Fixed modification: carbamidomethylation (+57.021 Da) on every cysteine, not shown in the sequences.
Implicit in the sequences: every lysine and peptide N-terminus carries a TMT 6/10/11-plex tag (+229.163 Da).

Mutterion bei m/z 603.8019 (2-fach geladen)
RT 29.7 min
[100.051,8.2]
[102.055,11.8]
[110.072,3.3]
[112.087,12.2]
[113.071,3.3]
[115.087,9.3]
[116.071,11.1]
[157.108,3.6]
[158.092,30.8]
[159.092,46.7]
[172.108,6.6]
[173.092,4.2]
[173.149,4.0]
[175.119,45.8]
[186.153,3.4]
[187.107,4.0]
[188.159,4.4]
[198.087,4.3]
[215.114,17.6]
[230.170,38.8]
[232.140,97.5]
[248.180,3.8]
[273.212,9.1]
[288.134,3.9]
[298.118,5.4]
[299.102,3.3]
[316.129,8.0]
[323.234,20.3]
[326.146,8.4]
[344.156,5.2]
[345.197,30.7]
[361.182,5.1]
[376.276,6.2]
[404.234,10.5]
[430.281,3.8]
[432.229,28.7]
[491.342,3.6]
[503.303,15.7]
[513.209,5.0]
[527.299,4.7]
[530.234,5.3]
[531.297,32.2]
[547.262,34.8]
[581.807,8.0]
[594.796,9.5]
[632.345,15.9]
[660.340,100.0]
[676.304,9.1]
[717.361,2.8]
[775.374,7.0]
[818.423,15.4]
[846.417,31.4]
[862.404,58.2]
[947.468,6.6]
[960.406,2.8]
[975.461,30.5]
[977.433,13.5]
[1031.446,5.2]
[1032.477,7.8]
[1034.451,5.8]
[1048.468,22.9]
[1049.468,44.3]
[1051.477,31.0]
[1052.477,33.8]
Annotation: immonium E 102.055 | immonium R-NH3 112.087 | y1-H2O 157.108 | y1-NH3 158.092 | immonium W 159.092 | y1 175.119 | SV internal 187.107 | y2-NH3 215.114 | tag ion 230.170 | y2 232.140 | EW-CO internal 288.134 | EW-H2O internal 298.118 | EW internal 316.129 | y3-NH3 344.156 | b1 345.197 | y3 361.182 | a2 404.234 | b2 432.229 | a3 503.303 | y4-NH3 530.234 | b3 531.297 | y4 547.262 | parent-H2O²⁺ 594.796 | a4 632.345 | b4 660.340 | y5 676.304 | y6 775.374 | a5 818.423 | b5 846.417 | y7 862.404 | a6 947.468 | b6 975.461 | b7 1032.477
Shortlist: {"DSVEWEGR": 0.99}
PTMs: only the fixed ones | Chemical formula: C49[13C]4H80N13[15N]O18 | Calculated mass: 1205.5880 Da | Precursor error: +1.1 ppm | Matched intensity: 72% | Bonds covered: 7 of 7 | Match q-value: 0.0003

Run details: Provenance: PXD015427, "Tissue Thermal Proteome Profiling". The sample was prepared from Rattus norvegicus. The peptides come from proteins digested with trypsin. Fragment spectra were generated by HCD and measured on Q Exactive.